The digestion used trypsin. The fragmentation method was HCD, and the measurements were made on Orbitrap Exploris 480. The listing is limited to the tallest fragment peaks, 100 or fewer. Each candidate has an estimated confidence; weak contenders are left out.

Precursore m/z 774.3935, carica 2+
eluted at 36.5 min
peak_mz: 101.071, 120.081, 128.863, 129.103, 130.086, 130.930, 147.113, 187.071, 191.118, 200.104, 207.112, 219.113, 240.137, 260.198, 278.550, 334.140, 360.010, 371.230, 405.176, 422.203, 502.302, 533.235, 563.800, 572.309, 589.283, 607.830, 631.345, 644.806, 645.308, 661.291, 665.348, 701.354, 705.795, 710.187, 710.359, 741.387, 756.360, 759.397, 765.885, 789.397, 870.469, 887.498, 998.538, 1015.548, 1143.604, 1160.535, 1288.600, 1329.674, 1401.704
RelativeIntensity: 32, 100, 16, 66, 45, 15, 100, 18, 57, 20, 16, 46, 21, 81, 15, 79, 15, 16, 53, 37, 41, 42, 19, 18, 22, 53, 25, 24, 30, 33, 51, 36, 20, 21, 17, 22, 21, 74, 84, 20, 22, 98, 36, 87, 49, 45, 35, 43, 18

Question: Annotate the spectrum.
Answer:
immonium Q	101.071
immonium F	120.081
y1-H2O	129.103
y1-NH3	130.086
y1	147.113
internal AD	187.071
a2	191.118
internal AQ	200.104
b2	219.113
y2	260.198
b3	334.140
y3-NH3	371.230
b4	405.176
y4	502.302
b5	533.235
y9-NH3 2+	563.800
y9 2+	572.309
y10 2+	607.830
y5	631.345
b11 2+	644.806
b11 2+ M+1	645.308
b6	661.291
y11 2+	665.348
b12 2+	701.354
y6-H2O	741.387
y6	759.397
precursor-NH3 2+	765.885
b7	789.397
y7-NH3	870.469
y7	887.498
y8-NH3	998.538
y8	1015.548
y9	1143.604
b10	1160.535
b11	1288.600
y11	1329.674

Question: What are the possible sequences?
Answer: FADAQQKQENQIK
Reliability: 99%

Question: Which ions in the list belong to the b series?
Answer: b2, b3, b4, b5, b6, b7, b10, b11 and b12.